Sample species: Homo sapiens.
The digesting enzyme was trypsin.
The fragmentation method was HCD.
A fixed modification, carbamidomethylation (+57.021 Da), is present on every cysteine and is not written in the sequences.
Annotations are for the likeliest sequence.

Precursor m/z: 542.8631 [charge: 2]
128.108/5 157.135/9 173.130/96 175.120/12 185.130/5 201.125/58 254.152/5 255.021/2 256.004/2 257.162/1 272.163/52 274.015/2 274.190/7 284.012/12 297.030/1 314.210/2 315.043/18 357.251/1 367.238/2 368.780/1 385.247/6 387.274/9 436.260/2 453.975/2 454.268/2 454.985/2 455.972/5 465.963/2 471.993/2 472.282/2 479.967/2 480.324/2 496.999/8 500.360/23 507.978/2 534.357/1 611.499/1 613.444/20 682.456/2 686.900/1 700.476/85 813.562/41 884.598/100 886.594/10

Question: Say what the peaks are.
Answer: 175.120 (y1), 274.190 (y2), 387.274 (y3), 500.360 (y4), 613.444 (y5), 700.476 (y6), 813.562 (y7), 884.598 (y8), 201.125 (b2), 272.163 (b3), 385.247 (b4), 472.282 (b5), 257.162 (y2-NH3), 254.152 (b3-H2O), 367.238 (b4-H2O), 454.268 (b5-H2O), 173.130 (a2), 357.251 (a4), 157.135 (int IA-CO), 185.130 (int IA), 314.210 (int LSI)

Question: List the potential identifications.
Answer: SIALSIILVR - very strong, 99%